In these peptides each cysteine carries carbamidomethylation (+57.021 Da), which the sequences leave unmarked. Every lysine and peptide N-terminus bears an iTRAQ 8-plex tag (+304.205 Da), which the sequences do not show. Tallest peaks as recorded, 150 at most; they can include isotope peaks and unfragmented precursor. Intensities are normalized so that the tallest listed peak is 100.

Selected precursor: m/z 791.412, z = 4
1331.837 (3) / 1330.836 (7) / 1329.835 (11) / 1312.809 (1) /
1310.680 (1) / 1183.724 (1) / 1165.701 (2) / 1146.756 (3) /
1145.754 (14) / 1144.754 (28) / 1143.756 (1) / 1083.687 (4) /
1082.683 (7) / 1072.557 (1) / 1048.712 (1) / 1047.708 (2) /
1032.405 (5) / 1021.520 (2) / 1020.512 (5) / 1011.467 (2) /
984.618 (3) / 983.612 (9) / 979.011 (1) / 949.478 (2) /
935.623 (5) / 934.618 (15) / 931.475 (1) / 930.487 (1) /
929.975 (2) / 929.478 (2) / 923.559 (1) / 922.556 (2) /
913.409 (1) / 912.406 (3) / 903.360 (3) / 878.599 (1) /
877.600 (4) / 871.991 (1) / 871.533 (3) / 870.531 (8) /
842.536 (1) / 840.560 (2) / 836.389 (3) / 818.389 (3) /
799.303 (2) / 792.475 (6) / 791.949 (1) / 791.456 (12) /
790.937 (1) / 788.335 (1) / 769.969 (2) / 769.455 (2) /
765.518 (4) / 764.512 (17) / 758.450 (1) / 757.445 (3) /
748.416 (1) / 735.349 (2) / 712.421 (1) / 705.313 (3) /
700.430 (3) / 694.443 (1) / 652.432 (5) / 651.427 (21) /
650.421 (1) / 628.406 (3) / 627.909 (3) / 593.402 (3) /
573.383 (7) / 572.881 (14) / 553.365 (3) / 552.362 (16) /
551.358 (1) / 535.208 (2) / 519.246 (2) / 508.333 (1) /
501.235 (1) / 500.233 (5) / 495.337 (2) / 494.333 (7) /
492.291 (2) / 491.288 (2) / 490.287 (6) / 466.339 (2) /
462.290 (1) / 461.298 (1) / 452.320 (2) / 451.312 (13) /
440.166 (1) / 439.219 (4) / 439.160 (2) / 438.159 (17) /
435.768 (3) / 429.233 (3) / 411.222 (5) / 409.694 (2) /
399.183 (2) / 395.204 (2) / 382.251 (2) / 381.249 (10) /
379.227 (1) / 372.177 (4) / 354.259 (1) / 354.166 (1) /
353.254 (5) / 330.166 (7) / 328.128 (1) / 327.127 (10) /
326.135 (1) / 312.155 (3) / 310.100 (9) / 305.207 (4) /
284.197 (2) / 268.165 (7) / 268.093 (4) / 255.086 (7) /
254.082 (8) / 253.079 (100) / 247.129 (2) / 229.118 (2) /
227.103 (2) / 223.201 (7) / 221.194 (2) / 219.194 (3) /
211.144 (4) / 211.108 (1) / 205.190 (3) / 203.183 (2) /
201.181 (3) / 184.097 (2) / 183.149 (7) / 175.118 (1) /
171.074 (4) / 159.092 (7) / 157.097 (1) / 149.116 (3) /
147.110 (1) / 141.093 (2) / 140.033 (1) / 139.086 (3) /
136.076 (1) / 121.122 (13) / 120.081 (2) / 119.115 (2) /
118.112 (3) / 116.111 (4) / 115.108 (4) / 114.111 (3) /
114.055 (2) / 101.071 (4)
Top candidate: DADETIAWVAEKDVVLSSDDYGR (confidence 0.90)
Chemical formula: C124[13C]14H216N34[15N]2O48; Calculated mass: 3161.5978 Da; Matched intensity: 10%; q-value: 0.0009; Observed mass: 3161.619 Da; Order taken from the database: D1-E4, A10-V14, L16-D20, Y21-G22
Assignments: 114.111 reporter, 115.108 reporter, 116.111 reporter, 118.112 reporter, 119.115 reporter, 121.122 reporter, 136.076 imm. Y, 159.092 imm. W, 175.118 y1, 395.204 y3, 735.349 b4, 818.389 b5-18, 836.389 b5, 912.406 y8, 913.409 y8 iso1, 929.478 y14^2, 929.975 y14^2 iso1, 931.475 b6-18, 949.478 b6, 979.011 y15^2, 1011.467 y9, 1020.512 b7, 1021.520 b7 iso1

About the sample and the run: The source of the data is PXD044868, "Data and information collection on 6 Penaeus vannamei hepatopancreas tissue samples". The sample derives from Penaeus vannamei. Experimental condition: material: hepatopancreas; treatment: white spot syndrome virus infection; time: 12 h post infection. Digestion of the proteins employed trypsin. Acquisition instrument: Q Exactive HF.